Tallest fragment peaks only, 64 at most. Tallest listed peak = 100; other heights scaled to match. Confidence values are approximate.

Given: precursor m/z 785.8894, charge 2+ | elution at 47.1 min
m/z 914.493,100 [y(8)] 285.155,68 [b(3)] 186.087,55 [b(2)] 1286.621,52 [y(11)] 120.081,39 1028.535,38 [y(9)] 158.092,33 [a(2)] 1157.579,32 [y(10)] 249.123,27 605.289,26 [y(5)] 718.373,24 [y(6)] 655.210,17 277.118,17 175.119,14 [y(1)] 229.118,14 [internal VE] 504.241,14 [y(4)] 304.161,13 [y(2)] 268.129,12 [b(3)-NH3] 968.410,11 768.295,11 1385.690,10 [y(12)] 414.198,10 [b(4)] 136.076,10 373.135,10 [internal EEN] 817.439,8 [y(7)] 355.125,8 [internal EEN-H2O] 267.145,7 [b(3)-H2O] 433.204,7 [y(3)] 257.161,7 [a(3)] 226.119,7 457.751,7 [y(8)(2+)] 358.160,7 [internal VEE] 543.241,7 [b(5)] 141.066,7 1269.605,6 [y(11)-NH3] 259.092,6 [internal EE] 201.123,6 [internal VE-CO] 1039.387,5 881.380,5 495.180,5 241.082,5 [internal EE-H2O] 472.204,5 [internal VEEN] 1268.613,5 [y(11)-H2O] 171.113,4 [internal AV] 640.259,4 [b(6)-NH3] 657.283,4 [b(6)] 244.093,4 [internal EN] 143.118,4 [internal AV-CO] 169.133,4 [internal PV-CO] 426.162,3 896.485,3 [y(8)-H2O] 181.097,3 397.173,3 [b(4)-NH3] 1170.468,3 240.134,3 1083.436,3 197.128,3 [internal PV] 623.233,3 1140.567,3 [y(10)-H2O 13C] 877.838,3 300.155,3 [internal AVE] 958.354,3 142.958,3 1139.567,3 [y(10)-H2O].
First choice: NAVEENPVLTAEER, probability 0.99
Mods: none
Formula: C65H107N19O26
Share of listed intensity explained: 78%
Bonds covered: 12 of 13
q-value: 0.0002
Neutral mass: 1569.764 Da

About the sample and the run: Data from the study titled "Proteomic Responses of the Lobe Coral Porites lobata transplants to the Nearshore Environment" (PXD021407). The sample comes from Porites lobata. Recorded for this sample: material: coral fragment; extract: host S9 post-mitochondrial protein fraction, tryptic digest. Digestion of the proteins employed trypsin. Acquisition: HCD on Q Exactive.